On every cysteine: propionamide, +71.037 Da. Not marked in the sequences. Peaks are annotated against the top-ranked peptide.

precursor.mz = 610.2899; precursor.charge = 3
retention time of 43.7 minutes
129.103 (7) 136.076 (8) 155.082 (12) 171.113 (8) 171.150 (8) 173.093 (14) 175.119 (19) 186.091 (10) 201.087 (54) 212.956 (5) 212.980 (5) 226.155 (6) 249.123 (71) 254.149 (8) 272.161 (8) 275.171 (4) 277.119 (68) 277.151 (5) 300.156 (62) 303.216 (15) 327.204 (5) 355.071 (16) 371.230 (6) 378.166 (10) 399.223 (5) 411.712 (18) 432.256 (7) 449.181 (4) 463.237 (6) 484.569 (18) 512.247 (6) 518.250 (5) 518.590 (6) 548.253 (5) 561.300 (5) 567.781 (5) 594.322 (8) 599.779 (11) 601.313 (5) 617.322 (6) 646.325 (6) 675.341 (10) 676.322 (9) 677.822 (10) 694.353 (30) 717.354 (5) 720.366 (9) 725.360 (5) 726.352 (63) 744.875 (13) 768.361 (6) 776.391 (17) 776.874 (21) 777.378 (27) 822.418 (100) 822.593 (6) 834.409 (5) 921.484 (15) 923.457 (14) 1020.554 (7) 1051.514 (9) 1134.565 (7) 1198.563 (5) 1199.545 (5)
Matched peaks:
175.119: y1
303.216: y2
432.256: y3
561.300: y4
675.341: y5
776.391: y6
923.457: y7
1051.514: y8
1198.563: y9
599.779: y9++
677.822: y11++
726.352: y12++
484.569: y12+++
776.874: y13++
518.250: y13+++
277.119: b2
378.166: b3
567.781: y9-CH4SO++
694.353: y12-CH4SO++
744.875: y13-CH4SO++
768.361: y13-NH3++
249.123: a2
254.149: internal PGV
777.378: y13++ M+1
Potential peptides:
* FETPGVM(+15.99)QFTNEEKR (confident, 99%)
PTMs: oxidation on M7 | Elemental formula: C79H121N21O27S | Precursor error: +0.9 ppm | Share of listed intensity explained: 49% | Measured neutral mass: 1827.848 Da | Order taken from the database: F1-E2, G5-V6

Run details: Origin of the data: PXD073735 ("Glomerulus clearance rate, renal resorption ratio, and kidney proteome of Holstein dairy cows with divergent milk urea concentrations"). Sample organism: Bos taurus. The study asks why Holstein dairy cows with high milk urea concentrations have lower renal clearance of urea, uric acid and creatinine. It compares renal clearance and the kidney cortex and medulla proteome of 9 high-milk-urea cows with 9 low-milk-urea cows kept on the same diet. Conditions of this sample: strain: German Holstein; material: kidney cortex and medulla; medium: total mixed ration, 15% crude protein. Protease: trypsin. Spectra from Q Exactive HF.